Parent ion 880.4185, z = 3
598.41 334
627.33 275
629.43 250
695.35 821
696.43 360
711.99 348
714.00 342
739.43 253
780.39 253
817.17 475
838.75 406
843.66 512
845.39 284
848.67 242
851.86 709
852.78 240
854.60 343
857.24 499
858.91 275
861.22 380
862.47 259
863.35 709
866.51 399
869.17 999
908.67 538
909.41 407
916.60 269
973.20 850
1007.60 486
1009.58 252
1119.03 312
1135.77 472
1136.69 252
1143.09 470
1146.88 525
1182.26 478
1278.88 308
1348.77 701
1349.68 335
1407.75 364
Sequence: LLEGEEQRLC[Trioxidation]EGVGAVNVC[Carbamidomethyl]VSSSR 30%
Fragment matches: y6 695.35 | y6 iso1 696.43 | b15(2+) 817.17 | b16(2+) 866.51 | y8 908.67 | b18(2+) 973.20 | y9 1007.60 | y11 1135.77 | y11 iso1 1136.69 | b11 1348.77 | b11 iso1 1349.68

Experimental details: Sample organism: Canis lupus familiaris. The sample: treatment: GST-galectin 8 pull-down; extract: apical biotinylation and two-step affinity purification. Digestion protease: trypsin. Tandem mass spectra were obtained on LTQ Orbitrap Elite by means of CID fragmentation. Fragment tolerance: 0.5 m/z.